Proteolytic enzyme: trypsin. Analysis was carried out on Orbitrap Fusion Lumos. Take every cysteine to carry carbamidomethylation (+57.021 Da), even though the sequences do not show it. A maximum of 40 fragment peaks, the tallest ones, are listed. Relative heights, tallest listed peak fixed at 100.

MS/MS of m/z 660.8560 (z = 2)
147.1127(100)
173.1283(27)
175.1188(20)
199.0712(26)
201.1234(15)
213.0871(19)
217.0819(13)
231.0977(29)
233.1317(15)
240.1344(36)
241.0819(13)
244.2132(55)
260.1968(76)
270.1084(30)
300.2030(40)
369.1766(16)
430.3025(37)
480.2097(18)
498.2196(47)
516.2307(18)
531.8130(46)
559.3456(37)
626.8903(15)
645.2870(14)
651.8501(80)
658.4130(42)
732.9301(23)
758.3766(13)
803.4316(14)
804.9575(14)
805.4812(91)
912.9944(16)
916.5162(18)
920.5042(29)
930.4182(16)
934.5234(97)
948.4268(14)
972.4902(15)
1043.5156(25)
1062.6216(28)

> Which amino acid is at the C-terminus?
K (lysine).

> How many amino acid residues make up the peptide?
11 residues in total.

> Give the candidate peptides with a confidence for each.
EEKEFVEGILK
Chance of being right: 99%

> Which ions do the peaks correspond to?
y1 at 147.1127; a2 at 231.0977; b2-H2O at 241.0819; y2 at 260.1968; b3-H2O at 369.1766; y4 at 430.3025; b4-H2O at 498.2196; b4 at 516.2307; y9 2+ at 531.8130; y5 at 559.3456; b5-H2O at 645.2870; precursor-H2O 2+ at 651.8501; y6 at 658.4130; y7 at 805.4812; y8-H2O at 916.5162; b8-H2O at 930.4182; y8 at 934.5234; b8 at 948.4268; y9 at 1062.6216

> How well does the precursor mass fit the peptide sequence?
That is an error of +0.1 ppm, since the calculated m/z is 660.8559.

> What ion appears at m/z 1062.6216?
What appears at m/z 1062.6216 is y9, namely the last 9 residues (KEFVEGILK), charge 1+.